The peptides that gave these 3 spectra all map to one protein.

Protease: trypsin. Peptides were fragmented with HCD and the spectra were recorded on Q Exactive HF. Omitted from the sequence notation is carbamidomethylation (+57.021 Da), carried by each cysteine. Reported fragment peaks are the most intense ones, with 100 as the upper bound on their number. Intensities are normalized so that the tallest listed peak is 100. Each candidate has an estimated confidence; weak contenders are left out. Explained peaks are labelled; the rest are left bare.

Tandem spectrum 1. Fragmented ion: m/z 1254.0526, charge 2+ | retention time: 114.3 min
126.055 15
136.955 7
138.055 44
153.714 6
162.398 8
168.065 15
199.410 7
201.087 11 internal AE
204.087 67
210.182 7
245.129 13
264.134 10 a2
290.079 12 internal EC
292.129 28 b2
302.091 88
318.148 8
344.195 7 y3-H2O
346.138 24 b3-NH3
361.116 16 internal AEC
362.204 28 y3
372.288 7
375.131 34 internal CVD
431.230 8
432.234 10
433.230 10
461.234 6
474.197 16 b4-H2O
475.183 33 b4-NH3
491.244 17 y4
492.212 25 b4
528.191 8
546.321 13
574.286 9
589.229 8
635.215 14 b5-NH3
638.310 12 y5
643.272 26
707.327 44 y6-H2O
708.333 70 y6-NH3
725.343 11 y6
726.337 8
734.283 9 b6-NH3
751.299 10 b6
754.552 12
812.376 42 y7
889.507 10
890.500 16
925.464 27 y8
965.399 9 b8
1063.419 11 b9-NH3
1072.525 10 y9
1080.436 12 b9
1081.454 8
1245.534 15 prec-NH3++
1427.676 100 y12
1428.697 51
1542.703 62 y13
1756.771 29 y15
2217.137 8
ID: QYAECVDVDPEEFLSSFESQK 0.99

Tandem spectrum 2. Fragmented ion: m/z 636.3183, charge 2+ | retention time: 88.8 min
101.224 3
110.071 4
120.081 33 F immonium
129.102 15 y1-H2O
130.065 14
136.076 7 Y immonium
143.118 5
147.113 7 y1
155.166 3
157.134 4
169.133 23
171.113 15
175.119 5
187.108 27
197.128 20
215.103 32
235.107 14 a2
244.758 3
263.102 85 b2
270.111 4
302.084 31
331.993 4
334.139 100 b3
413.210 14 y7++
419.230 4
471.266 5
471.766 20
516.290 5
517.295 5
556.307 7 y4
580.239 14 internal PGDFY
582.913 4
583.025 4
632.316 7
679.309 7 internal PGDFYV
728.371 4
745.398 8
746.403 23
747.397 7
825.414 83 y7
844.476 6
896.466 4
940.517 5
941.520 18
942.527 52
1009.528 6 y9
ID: FDALPGDFYVK 0.99

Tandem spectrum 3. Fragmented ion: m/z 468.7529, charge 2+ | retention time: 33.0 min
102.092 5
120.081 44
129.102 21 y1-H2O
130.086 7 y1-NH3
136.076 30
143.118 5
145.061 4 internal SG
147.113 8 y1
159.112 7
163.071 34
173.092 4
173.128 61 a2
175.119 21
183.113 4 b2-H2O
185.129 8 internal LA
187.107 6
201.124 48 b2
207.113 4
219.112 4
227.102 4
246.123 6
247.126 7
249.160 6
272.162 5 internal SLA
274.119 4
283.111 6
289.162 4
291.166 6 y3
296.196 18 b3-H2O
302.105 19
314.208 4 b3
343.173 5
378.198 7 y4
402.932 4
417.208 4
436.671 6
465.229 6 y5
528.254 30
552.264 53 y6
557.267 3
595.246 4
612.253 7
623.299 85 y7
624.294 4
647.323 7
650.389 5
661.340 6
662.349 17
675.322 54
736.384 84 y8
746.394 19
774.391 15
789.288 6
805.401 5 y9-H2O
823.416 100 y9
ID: ISLASSSGSK 0.99

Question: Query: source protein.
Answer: Helix-turn-helix domain-containing protein (BSQ49_03355, A0A3S6QN10, Liquorilactobacillus hordei).

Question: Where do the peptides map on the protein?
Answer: FDALPGDFYVK (41-51), QYAECVDVDPEEFLSSFESQK (56-76), ISLASSSGSK (208-217).

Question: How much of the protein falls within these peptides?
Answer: Of 312 residues, they cover 42 (13%).